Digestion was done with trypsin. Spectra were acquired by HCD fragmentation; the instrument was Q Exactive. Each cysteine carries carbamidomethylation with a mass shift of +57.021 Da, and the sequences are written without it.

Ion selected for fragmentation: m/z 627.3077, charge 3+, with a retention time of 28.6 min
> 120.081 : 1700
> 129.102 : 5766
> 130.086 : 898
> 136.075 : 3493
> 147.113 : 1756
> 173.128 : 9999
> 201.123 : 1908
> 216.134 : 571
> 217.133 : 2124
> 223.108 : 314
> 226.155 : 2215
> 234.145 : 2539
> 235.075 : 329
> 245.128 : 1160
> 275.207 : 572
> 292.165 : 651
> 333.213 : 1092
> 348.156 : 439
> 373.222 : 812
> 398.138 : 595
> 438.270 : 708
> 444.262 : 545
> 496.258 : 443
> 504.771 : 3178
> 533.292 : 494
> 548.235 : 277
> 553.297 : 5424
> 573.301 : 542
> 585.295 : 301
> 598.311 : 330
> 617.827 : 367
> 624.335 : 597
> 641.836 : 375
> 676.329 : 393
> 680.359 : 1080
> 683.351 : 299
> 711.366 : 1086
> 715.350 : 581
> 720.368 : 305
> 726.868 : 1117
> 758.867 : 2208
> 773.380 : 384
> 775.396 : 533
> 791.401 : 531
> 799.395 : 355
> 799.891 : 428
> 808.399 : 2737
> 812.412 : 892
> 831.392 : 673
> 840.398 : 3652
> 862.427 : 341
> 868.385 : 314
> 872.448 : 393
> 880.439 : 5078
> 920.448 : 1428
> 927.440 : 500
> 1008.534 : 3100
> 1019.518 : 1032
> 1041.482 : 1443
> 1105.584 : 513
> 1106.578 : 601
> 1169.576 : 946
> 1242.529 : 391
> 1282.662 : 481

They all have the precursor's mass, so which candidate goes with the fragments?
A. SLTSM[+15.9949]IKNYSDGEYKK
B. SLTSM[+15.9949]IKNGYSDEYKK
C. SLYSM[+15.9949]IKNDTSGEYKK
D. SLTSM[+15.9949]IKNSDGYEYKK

C, which is SLYSM[+15.9949]IKNDTSGEYKK. Per candidate, the matched b and y ions number 6 for A, 5 for B, 16 for C and 5 for D.

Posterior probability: 99%
Interpreted peaks:
  147.113 y1
  275.207 y2
  438.270 y3
  624.335 y5
  711.366 y6
  812.412 y7
  927.440 y8
  1041.482 y9
  1169.576 y10
  585.295 y10²⁺
  1282.662 y11
  641.836 y11²⁺
  715.350 y12²⁺
  758.867 y13²⁺
  840.398 y14²⁺
  201.123 b2
  129.102 y1-H2O
  130.086 y1-NH3
  683.351 y12-CH4SO²⁺
  726.868 y13-CH4SO²⁺
  808.399 y14-CH4SO²⁺
  831.392 y14-H2O²⁺
  173.128 a2
  348.156 int(SM[+15.9949]I)
  398.138 int(YSM[+15.9949])
  136.075 immonium Y